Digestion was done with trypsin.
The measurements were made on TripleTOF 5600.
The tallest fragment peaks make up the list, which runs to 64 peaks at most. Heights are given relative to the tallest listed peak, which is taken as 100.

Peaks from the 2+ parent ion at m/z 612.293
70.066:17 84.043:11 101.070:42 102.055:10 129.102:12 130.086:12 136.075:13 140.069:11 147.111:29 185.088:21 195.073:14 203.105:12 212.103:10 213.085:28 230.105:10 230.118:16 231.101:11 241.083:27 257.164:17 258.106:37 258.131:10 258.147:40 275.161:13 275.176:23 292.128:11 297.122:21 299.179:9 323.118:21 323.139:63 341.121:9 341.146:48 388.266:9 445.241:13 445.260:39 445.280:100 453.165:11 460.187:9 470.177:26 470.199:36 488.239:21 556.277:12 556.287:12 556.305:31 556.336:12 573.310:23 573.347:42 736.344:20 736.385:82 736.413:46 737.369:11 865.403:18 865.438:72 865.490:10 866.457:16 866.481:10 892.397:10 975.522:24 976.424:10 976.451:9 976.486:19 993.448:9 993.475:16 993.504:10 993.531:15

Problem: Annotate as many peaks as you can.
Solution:
147.11 → y1
275.18 → y2
388.27 → y3
445.28 → y4
573.35 → y5
736.39 → y6
865.44 → y7
993.50 → y8
231.10 → b2
129.10 → y1-18
130.09 → y1-17
257.16 → y2-18
258.15 → y2-17
556.31 → y5-17
975.52 → y8-18
976.49 → y8-17
488.24 → y8-18(2+)
213.09 → b2-18
341.15 → b3-18
470.20 → b4-18
102.06 → a1
203.11 → a2
212.10 → int(TQ-18)
230.12 → int(TQ)
258.11 → int(QE)
292.13 → int(YQ)
299.18 → int(QGL)
84.04 → Imm-E-18
101.07 → Imm-Q
136.08 → Imm-Y

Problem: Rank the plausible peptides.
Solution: ETQEYQGLQK (prob. 0.99)

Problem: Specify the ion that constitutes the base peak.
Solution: The ion y4 accounts for m/z 445.280: the last 4 residues (GLQK), charge 1+.

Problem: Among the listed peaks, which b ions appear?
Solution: b2.